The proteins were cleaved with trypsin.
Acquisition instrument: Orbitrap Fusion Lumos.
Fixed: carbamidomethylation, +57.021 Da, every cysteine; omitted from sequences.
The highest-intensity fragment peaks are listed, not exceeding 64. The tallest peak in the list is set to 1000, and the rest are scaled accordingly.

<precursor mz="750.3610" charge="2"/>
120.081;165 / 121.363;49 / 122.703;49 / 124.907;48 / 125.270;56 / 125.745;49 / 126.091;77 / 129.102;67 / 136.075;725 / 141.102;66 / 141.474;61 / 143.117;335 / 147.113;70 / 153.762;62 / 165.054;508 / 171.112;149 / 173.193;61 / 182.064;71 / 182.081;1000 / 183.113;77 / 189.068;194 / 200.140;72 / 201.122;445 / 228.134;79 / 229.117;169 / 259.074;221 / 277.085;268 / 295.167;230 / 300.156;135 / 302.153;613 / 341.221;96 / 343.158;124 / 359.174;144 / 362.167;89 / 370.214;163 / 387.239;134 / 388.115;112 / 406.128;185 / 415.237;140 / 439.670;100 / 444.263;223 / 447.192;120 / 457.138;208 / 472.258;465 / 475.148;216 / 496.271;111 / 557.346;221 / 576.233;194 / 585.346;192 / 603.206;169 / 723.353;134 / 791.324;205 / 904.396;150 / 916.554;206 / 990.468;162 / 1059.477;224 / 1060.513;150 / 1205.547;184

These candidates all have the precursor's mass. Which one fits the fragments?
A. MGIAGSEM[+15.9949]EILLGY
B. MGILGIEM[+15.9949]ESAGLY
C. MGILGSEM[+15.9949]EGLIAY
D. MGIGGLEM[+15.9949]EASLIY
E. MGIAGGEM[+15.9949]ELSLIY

Candidate B. How many b and y ions match? 3 for A, 9 for B, 5 for C, 6 for D and 5 for E.

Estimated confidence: 0.99
Fragment annotation:
m/z 182.081: y1
m/z 295.167: y2
m/z 189.068: b2
m/z 302.153: b3
m/z 415.237: b4
m/z 472.258: b5
m/z 585.346: b6
m/z 990.468: b9
m/z 1205.547: b12
m/z 1059.477: b10-H2O
m/z 387.239: a4
m/z 444.263: a5
m/z 557.346: a6
m/z 300.156: int(GIE)
m/z 341.221: int(GILG)
m/z 388.115: int(EM[+15.9949]E-H2O)
m/z 406.128: int(EM[+15.9949]E)
m/z 447.192: int(GIEM[+15.9949])
m/z 136.075: immonium Y